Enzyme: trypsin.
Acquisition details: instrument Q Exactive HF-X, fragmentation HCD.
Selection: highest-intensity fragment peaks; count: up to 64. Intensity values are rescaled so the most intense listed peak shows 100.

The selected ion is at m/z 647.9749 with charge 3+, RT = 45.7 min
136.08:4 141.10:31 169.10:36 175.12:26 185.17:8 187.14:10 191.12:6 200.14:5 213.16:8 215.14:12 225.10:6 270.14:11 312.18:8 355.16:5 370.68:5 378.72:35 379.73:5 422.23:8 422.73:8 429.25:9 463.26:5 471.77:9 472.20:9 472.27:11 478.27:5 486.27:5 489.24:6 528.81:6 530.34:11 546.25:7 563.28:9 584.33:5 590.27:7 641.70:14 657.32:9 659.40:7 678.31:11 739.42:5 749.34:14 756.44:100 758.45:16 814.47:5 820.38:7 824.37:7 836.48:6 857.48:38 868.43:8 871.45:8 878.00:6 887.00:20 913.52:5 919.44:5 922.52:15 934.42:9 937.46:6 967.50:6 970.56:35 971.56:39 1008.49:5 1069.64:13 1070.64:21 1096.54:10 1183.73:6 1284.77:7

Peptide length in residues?
17 residues in total.

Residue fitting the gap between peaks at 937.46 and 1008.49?
For a gap of 71.03, the match is alanine (A), with residue mass 71.04.

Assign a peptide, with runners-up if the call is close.
AFSHFFSLANAADNHHR, 99%

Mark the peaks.
y1 +R 175.12 | y2 +H 312.18 | y4 +NH 563.28 | y5 +D 678.31 | y6 +A 749.34 | y7 +A 820.38 | y8 +N 934.42 | b5 590.27 | b7 +FS 824.37 | b8 +L 937.46 | b9 +A 1008.49 | y4-NH3 546.25 | b8-H2O 919.44 | a2 191.12

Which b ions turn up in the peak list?
b5, b7, b8 and b9.

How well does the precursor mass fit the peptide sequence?
Using the theoretical m/z of 647.9750, one obtains an error of -0.1 ppm.

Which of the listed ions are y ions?
y1, y2, y4, y5, y6, y7 and y8.